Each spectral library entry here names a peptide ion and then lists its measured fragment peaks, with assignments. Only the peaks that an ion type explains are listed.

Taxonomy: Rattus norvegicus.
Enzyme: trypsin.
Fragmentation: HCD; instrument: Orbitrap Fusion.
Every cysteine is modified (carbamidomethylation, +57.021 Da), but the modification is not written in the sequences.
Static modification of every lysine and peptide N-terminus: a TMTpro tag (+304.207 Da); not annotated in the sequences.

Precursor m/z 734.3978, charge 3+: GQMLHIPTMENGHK
305.215 44 = intact tag
436.243 74 = b5++
451.320 100 = y1
490.294 23 = b2
492.785 9 = b6++
588.379 23 = y2
593.340 7 = a3
609.318 21 = y8++
621.335 81 = b3
645.401 19 = y3
759.443 12 = y4
843.483 12 = a5
871.478 49 = b5
888.483 9 = y5
984.560 14 = b6
1019.527 9 = y6
1200.604 6 = y8-NH3
1217.627 36 = y8
Estimated probability: 98%